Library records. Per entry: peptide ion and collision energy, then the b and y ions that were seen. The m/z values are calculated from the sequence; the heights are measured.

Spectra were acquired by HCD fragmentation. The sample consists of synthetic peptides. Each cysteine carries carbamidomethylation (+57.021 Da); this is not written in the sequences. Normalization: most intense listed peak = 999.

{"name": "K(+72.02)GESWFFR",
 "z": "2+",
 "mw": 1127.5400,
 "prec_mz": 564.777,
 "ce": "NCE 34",
 "mz_values": [175.12, 258.14, 322.19, 387.19, 469.26, 474.22, 655.34, 742.37, 871.41, 928.43],
 "intensity_values": [399, 255, 149, 235, 243, 32, 192, 503, 402, 999],
 "annotation": ["y1", "b2", "y2", "b3", "y3", "b4", "y4", "y5", "y6", "y7"]}

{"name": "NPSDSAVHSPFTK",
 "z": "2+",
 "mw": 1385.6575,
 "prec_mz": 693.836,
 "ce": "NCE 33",
 "mz_values": [147.11, 212.10, 248.16, 395.23, 414.16, 487.26, 492.28, 572.23, 579.31, 588.29, 636.81, 671.30, 716.37, 808.36, 815.44, 886.48, 895.39, 973.51, 1088.54, 1175.57],
 "intensity_values": [671, 493, 602, 89, 190, 95, 999, 111, 725, 243, 856, 121, 892, 132, 490, 290, 160, 479, 665, 591],
 "annotation": ["y1", "b2", "y2", "y3", "b4", "y9++", "y4", "b6", "y5", "y11++", "y12++", "b7", "y6", "b8", "y7", "y8", "b9", "y9", "y10", "y11"]}

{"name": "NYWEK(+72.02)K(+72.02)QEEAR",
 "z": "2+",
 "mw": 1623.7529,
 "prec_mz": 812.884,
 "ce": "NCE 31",
 "mz_values": [175.12, 246.16, 278.11, 375.20, 416.71, 464.19, 497.24, 504.24, 516.77, 593.24, 632.30, 674.33, 690.31, 755.86, 793.35, 832.42, 1032.53, 1161.57, 1347.65],
 "intensity_values": [776, 383, 631, 237, 55, 419, 24, 310, 197, 42, 575, 99, 165, 35, 19, 998, 860, 955, 999],
 "annotation": ["y1", "y2", "b2", "y3", "y6++", "b3", "b6++", "y4", "y7++", "b4", "y5", "y9++", "b9++", "y10++", "b5", "y6", "y7", "y8", "y9"]}

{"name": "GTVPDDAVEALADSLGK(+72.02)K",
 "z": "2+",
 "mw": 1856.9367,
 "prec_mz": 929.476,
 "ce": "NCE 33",
 "mz_values": [147.11, 159.08, 258.14, 347.23, 404.25, 470.22, 517.33, 604.37, 656.29, 719.39, 790.43, 800.91, 903.51, 974.55, 1103.59, 1202.66, 1254.58, 1273.70, 1388.73, 1503.75, 1600.81],
 "intensity_values": [136, 84, 84, 126, 327, 308, 134, 341, 27, 252, 614, 127, 494, 518, 999, 411, 35, 185, 132, 125, 329],
 "annotation": ["y1", "b2", "b3", "y2", "y3", "b5", "y4", "y5", "b7", "y6", "y7", "y15++", "y8", "y9", "y10", "y11", "b13", "y12", "y13", "y14", "y15"]}

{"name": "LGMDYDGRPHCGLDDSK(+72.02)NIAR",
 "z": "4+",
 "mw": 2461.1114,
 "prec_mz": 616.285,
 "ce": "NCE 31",
 "mz_values": [171.11, 175.12, 246.16, 330.83, 337.20, 359.24, 380.72, 417.18, 473.28, 571.76, 651.77, 673.40, 680.28, 695.27, 760.43, 777.87, 783.68, 875.46, 884.43, 908.39, 941.94, 990.49, 1005.45, 1142.50, 1160.59, 1359.56],
 "intensity_values": [198, 324, 423, 2, 16, 268, 25, 98, 999, 9, 6, 166, 23, 60, 154, 8, 43, 141, 6, 102, 4, 122, 2, 37, 37, 12],
 "annotation": ["b2", "y1", "y2", "y8+++", "y5++", "y3", "y6++", "b4", "y4", "b10++", "b11++", "y5", "b12++", "b6", "y6", "y13++", "y20+++", "y7", "y15++", "b8", "y16++", "y8", "b9", "b10", "y10", "b12"]}

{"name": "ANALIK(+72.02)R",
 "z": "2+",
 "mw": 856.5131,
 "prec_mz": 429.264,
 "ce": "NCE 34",
 "mz_values": [175.12, 186.09, 257.12, 301.21, 370.21, 375.24, 488.32, 601.40, 672.44, 786.48],
 "intensity_values": [349, 587, 241, 19, 16, 302, 999, 535, 623, 66],
 "annotation": ["y1", "b2", "b3", "y4++", "b4", "y2", "y3", "y4", "y5", "y6"]}

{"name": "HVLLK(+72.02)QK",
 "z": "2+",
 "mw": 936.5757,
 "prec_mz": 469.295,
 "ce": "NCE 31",
 "mz_values": [147.11, 237.13, 275.17, 332.21, 350.22, 463.30, 475.29, 588.37, 663.42, 701.46, 791.48, 800.52],
 "intensity_values": [259, 999, 182, 270, 159, 137, 336, 143, 123, 998, 44, 373],
 "annotation": ["y1", "b2", "y2", "b5++", "b3", "b4", "y3", "y4", "b5", "y5", "b6", "y6"]}

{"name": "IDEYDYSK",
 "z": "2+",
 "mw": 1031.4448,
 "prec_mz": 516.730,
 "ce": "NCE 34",
 "mz_values": [147.11, 229.12, 234.14, 358.16, 397.21, 512.24, 675.30, 804.34, 919.37],
 "intensity_values": [148, 320, 304, 43, 422, 240, 355, 445, 999],
 "annotation": ["y1", "b2", "y2", "b3", "y3", "y4", "y5", "y6", "y7"]}

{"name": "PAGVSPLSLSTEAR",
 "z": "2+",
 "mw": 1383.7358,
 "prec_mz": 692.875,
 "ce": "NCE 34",
 "mz_values": [169.10, 175.12, 226.12, 246.16, 325.19, 412.22, 676.36, 763.39, 876.48, 973.53, 1060.56, 1159.63, 1216.65, 1287.69],
 "intensity_values": [258, 563, 668, 195, 249, 147, 94, 231, 123, 999, 932, 117, 350, 184],
 "annotation": ["b2", "y1", "b3", "y2", "b4", "b5", "y6", "y7", "y8", "y9", "y10", "y11", "y12", "y13"]}

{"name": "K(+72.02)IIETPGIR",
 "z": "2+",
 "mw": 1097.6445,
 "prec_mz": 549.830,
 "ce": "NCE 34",
 "mz_values": [175.12, 288.20, 314.21, 345.22, 427.29, 442.28, 543.32, 672.37, 785.45, 898.54],
 "intensity_values": [125, 10, 177, 5, 38, 135, 196, 316, 999, 171],
 "annotation": ["y1", "y2", "b2", "y3", "b3", "y4", "y5", "y6", "y7", "y8"]}

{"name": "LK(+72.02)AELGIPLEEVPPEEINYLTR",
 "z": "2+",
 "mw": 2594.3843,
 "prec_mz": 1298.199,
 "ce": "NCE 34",
 "mz_values": [175.12, 314.21, 385.24, 514.29, 684.39, 779.44, 908.48, 1134.58, 1231.63, 1330.70, 1459.74, 1588.79, 1798.92, 1969.03],
 "intensity_values": [229, 271, 181, 137, 191, 60, 75, 124, 999, 99, 68, 60, 749, 54],
 "annotation": ["y1", "b2", "b3", "b4", "b6", "y6", "y7", "y9", "y10", "y11", "y12", "y13", "y15", "y17"]}

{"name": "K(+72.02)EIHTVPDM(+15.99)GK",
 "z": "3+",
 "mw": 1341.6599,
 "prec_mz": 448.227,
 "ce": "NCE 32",
 "mz_values": [147.11, 204.13, 282.13, 290.66, 330.17, 331.66, 341.18, 351.17, 390.72, 439.24, 443.25, 450.72, 466.20, 496.76, 563.25, 571.78, 580.31, 662.32, 681.36, 763.37, 780.43, 900.42],
 "intensity_values": [244, 61, 254, 282, 157, 23, 338, 231, 115, 175, 200, 98, 125, 38, 999, 12, 185, 32, 230, 67, 32, 5],
 "annotation": ["y1", "y2", "y5++", "b4++", "b2", "y6++", "b5++", "y3", "b6++", "b7++", "b3", "y8++", "y4", "b8++", "y5", "y10++", "b4", "y6", "b5", "y7", "b6", "y8"]}